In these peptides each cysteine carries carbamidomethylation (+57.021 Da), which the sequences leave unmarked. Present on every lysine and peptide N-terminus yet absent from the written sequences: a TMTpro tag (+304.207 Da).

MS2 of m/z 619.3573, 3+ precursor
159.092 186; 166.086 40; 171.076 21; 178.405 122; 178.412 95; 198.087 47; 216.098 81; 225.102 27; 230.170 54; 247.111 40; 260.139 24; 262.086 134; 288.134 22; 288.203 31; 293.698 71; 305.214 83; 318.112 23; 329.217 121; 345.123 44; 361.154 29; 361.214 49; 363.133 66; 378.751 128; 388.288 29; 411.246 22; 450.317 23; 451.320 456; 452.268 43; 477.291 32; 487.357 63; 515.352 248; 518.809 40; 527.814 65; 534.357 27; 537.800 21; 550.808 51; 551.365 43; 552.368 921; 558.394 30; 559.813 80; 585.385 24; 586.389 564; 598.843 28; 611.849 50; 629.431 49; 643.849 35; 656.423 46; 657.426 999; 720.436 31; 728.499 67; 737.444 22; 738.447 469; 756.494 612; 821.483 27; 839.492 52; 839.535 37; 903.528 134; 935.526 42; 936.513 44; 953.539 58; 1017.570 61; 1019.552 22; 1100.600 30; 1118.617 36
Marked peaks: y1 at 451.320, y2 at 552.368, y3 at 738.447, y4 at 839.492, y5 at 953.539, b2 at 515.352, b3 at 586.389, b4 at 657.426, b5 at 756.494, b6 at 903.528, b7 at 1017.570, b8 at 1118.617, y2-H2O at 534.357, y3-H2O at 720.436, y3-NH3²⁺ at 361.214, y4-H2O at 821.483, y4-H2O²⁺ at 411.246, y5-H2O at 935.526, y5-NH3 at 936.513, b6-CH4SO at 839.535, b8-H2O at 1100.600, a2 at 487.357, a3 at 558.394, a4 at 629.431, a5 at 728.499, NT-H2O internal at 198.087, NT internal at 216.098, VM(ox) internal at 247.111, TW-CO internal at 260.139, M(ox)N internal at 262.086, TW internal at 288.134, M(ox)NT-H2O internal at 345.123, VM(ox)N internal at 361.154, M(ox)NT internal at 363.133, immonium W at 159.092, cleaved tag at 305.214
Proposed sequence: PIAAVM(ox)NTWTK
Confidence: firm
Calculated monoisotopic mass: 1855.0523 Da
Precursor mass error: -1.2 ppm
Intensity explained: 81%
Protein match: Puromycin-sensitive aminopeptidase (NPEPPS, P55786)

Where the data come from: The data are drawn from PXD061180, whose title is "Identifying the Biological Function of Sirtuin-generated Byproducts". Organism of origin: Homo sapiens. The sample: strain: HCT116; material: cell lysate; extract: soluble fraction after 48-58 °C heat gradient; multiplexed treatments: water control, O-acetyl-ADP-ribose, ADP-ribose, nicotinamide, NAD, AMP (1 mM each). Protein digestion was performed with trypsin. The spectra come from Orbitrap Fusion Lumos, and fragmentation was by HCD.